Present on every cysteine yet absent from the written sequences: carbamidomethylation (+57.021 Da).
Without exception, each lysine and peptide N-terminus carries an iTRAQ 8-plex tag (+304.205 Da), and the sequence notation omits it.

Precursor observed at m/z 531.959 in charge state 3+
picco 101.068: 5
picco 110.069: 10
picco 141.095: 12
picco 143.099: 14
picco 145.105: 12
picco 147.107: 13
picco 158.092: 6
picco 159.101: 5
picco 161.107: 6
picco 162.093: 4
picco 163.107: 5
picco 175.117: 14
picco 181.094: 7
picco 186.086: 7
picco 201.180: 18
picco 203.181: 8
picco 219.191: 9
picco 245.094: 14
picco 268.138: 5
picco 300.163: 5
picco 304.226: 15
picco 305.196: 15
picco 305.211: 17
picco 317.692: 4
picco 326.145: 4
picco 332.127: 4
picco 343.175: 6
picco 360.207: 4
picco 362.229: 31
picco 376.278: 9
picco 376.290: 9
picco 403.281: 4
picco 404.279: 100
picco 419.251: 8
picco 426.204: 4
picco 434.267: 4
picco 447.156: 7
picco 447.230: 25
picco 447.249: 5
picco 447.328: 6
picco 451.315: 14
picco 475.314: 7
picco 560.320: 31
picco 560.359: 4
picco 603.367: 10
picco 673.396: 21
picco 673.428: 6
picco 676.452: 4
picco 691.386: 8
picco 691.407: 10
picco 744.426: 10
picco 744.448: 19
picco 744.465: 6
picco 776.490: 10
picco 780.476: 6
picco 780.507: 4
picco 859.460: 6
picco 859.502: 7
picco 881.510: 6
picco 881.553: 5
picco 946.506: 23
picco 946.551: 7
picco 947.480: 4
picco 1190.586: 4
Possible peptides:
* VPM[Oxidation]SN[Deamidated]ALISGQR (prob. 80%)
* VPM[Oxidation]SNALISGQR picked at isotope +1 (prob. 15%)
Protein: Catalase (Ahy_A08g037744, A0A445BRP0)
Location: 405-416
Neutral mass: 1592.855 Da
Matched peaks (first sequence):
b(1) 404.279
y(5) 560.320
y(4) 447.230
y(9) 946.506
y(6) 673.396
tag ion 305.211
y(1) 175.117
y(7) 744.426
a(1) 376.290
int. PM[Oxidation]SN[Deamidated] 447.156
y(8) 859.460
y(3)-NH3 343.175
y(1)-NH3 158.092
int. PM[Oxidation]S 332.127
y(11) 1190.586

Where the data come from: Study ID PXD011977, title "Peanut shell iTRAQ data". Sampled organism(s): Arachis hypogaea. Protein digestion was performed with trypsin. Source instrument: TripleTOF 5600.